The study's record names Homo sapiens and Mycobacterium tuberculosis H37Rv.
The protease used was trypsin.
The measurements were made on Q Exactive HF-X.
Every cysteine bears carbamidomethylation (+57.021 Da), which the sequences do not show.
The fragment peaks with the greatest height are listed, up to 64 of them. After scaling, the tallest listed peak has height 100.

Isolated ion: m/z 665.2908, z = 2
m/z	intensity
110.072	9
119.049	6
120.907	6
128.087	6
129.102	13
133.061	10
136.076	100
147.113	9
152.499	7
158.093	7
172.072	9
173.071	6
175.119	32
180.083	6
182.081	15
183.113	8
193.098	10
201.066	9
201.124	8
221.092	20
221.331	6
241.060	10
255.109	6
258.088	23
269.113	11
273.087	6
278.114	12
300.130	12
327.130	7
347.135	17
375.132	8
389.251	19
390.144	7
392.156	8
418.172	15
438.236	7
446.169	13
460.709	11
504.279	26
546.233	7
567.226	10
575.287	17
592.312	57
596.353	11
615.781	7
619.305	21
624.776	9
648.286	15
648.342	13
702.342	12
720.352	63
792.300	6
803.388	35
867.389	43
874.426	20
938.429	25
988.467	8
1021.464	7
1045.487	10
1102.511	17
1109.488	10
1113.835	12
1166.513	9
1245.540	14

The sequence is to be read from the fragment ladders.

The precursor at m/z 665.2908, charge 2+, has a neutral mass of 1328.567 Da.

Here is the y series, read from the C-terminus and starting from water plus a proton (19.018):
y1 175.119: +156.101 = R
y3 389.251: +214.132 = possibly L/I + T (order not shown)
y4 504.279: +115.028 = D
y5 619.305: +115.026 = D
y6 720.352: +101.047 = T
y7 867.389: +147.037 = M(+15.99)
y8 938.429: +71.040 = A
y10 1109.488: +171.059 = possibly G + N (order not shown)
y11 1166.513: +57.025 = G
Step from the final y ion to the whole peptide (MH+): 163.06 = Y

Here is the b series, read from the N-terminus and starting from a proton (1.007):
b2 221.092: +220.085 = possibly G + Y (order not shown)
b3 278.114: +57.022 = G
b4 392.156: +114.042 = N

Reading, N- to C-terminus: YGGNAM[Oxidation]TDD<gap 214.132>R (unresolved stretches are given as masses).

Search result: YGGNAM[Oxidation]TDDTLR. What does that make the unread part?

- TL: calculated 214.132, observed 214.132
Calculated mass 1328.567 Da; observed 1328.567 Da.

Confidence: 99%
Fragment annotation:
* 175.119 = y1
* 389.251 = y3
* 504.279 = y4
* 619.305 = y5
* 720.352 = y6
* 867.389 = y7
* 938.429 = y8
* 1109.488 = y10
* 1166.513 = y11
* 221.092 = b2
* 278.114 = b3
* 392.156 = b4
* 158.093 = y1-NH3
* 702.342 = y6-H2O
* 803.388 = y7-CH4SO
* 874.426 = y8-CH4SO
* 460.709 = y8-H2O++
* 988.467 = y9-CH4SO
* 1045.487 = y10-CH4SO
* 1102.511 = y11-CH4SO
* 375.132 = b4-NH3
* 446.169 = b5-NH3
* 546.233 = b6-CH4SO
* 193.098 = a2
* 172.072 = GN internal
* 300.130 = GGNA internal
* 390.144 = GNAM[Oxidation] internal
* 136.076 = imm Y